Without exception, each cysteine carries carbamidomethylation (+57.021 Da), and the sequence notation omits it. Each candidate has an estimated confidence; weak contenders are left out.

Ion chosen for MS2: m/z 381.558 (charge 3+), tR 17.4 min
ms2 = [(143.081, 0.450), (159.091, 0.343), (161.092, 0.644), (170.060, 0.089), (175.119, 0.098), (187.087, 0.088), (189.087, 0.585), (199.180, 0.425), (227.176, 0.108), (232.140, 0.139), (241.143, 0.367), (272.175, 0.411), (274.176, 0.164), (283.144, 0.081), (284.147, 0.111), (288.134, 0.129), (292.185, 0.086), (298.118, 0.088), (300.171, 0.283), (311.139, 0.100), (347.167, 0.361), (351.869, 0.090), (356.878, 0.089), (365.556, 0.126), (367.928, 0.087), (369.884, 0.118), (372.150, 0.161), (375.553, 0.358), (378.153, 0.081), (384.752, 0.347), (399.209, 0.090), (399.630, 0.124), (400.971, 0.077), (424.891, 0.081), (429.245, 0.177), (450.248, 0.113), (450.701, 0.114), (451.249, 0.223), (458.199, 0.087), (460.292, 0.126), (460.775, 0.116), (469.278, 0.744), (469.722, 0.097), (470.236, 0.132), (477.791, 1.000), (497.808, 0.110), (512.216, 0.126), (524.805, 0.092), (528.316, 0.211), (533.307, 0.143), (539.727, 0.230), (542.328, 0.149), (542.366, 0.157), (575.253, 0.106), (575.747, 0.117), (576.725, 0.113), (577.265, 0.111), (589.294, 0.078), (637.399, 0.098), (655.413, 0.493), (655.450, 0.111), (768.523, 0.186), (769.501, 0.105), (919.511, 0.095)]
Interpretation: STWLILHHK(+8) (99%)
Molecular formula: C48[13C]6H83N13[15N]2O12
Calculated mass: 1141.6488 Da
Share of listed intensity explained: 56%
Cleavages seen: 7 of 8
Protein's organism: Homo sapiens
Measured neutral mass: 1141.652 Da
Stretches of unproven order: H8-K9
Fragment annotation: 292.185 = y2, 429.245 = y3, 542.328 = y4, 655.413 = y5, 384.752 = y6(2+), 477.791 = y7(2+), 528.316 = y8(2+), 189.087 = b2, 274.176 = y2-18, 469.278 = y7-17(2+), 470.236 = b4-18, 161.092 = a2, 347.167 = a3, 375.553 = precursor-18(3+), 199.180 = int LI-28, 227.176 = int LI, 272.175 = int WL-28, 288.134 = int TW, 300.171 = int WL, 159.091 = immonium W

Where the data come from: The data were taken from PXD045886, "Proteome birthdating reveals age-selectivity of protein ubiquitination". Biological source: Homo sapiens. The sample: treatment: vehicle (DMSO). Proteins were digested with trypsin. Instrument and fragmentation method: Orbitrap Fusion Lumos, HCD.